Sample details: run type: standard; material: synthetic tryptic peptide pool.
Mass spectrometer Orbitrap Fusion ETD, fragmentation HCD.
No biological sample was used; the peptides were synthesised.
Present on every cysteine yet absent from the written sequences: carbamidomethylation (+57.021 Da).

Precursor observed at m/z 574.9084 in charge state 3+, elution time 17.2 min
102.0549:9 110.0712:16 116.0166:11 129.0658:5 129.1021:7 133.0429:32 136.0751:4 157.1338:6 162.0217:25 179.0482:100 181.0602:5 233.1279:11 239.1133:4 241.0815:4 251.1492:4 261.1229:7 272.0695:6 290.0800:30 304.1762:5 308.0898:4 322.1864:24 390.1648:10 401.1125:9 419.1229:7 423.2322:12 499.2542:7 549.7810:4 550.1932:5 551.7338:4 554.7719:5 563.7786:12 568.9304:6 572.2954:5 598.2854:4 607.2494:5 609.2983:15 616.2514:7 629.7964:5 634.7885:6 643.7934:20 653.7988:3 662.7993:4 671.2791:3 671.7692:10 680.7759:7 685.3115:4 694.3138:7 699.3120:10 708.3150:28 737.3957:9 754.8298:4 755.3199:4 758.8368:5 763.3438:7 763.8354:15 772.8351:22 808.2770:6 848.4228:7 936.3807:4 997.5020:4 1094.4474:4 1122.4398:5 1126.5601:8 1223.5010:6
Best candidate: ALHTADKPYECEEC
Estimated probability: 85%
Other possibilities: none found
Modified residues: only the fixed ones | Formula: C71H107N19O27S2 | Precursor error: +0.5 ppm | Explained intensity: 70% | Backbone bonds with an ion: 9 of 13 | Precursor neutral mass: 1721.703 Da | Residues the ladder does not order: A1-H3, A5-D6, P8-Y9
Fragment ions:
102.0549 9 imm(E)
110.0712 16 imm(H)
116.0166 11 ?
129.0658 5 ?
129.1021 7 ?
133.0429 32 imm(C(cam))
136.0751 4 imm(Y)
157.1338 6 a2
162.0217 25 ?
179.0482 100 y1
181.0602 5 ?
233.1279 11 PY-CO internal
239.1133 4 HT internal
241.0815 4 ?
251.1492 4 LH internal
261.1229 7 PY internal
272.0695 6 ?
290.0800 30 y2-H2O
304.1762 5 b3-H2O
308.0898 4 y2
322.1864 24 b3
390.1648 10 PYE internal
401.1125 9 ?
419.1229 7 y3-H2O
423.2322 12 b4
499.2542 7 b9^2+
549.7810 4 ?
550.1932 5 PYEC internal
551.7338 4 ?
554.7719 5 b10-H2O^2+
563.7786 12 b10^2+
568.9304 6 ?
572.2954 5 ?
598.2854 4 ?
607.2494 5 ?
609.2983 15 b6
616.2514 7 ?
629.7964 5 ?
634.7885 6 b11-H2O^2+
643.7934 20 b11^2+
653.7988 3 ?
662.7993 4 ?
671.2791 3 ?
671.7692 10 ?
680.7759 7 ?
685.3115 4 ?
694.3138 7 ?
699.3120 10 b12-H2O^2+
708.3150 28 b12^2+
737.3957 9 b7
754.8298 4 ?
755.3199 4 ?
758.8368 5 ?
763.3438 7 ?
763.8354 15 b13-H2O^2+
772.8351 22 b13^2+
808.2770 6 PYECEE internal
848.4228 7 ?
936.3807 4 ?
997.5020 4 b9
1094.4474 4 ?
1122.4398 5 ?
1126.5601 8 b10
1223.5010 6 ?